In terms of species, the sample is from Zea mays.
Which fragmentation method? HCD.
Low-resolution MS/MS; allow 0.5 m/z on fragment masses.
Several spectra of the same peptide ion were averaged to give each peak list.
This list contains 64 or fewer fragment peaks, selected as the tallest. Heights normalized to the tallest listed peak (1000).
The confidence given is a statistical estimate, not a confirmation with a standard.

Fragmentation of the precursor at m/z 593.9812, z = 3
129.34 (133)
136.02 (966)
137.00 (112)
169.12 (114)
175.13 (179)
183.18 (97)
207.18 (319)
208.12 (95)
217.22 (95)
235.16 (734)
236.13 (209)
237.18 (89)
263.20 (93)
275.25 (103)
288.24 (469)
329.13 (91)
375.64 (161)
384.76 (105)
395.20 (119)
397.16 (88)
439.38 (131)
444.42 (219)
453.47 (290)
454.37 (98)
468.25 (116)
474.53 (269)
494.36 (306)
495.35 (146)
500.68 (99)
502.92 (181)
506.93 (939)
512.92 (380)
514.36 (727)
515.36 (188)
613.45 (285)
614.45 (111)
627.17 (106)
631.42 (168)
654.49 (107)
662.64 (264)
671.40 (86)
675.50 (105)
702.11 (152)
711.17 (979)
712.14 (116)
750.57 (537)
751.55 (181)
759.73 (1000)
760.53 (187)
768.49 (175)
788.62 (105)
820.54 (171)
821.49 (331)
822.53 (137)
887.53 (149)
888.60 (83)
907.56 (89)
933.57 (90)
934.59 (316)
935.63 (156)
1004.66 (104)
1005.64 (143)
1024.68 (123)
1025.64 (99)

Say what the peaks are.
136.02 is immonium Y; 175.13 is y1; 235.16 is a2; 263.20 is b2; 288.24 is y2; 444.42 is y7(2+); 506.93 is y13(3+) or b9-H2O(2+); 512.92 is y8(2+); 514.36 is y4; 515.36 is y4 M+1; 613.45 is y5; 614.45 is y5 M+1; 627.17 is y10(2+); 662.64 is y11(2+); 711.17 is y12(2+); 750.57 is y6; 751.55 is y6 M+1; 759.73 is y13(2+); 887.53 is y7; 888.60 is y7 M+1; 1024.68 is y8; 1025.64 is y8 M+1

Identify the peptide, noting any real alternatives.
YVPPALDHHHVPELR
How sure: confident, 99%

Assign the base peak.
Peak at m/z 759.73, assigned y13(2+): the last 13 residues (PPALDHHHVPELR), charge 2+.

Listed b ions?
b2.

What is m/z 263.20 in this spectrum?
m/z 263.20 is b2: the first 2 residues (YV), charge 1+.

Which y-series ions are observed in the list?
y1, y2, y4, y5, y6, y7, y8, y10, y11, y12 and y13.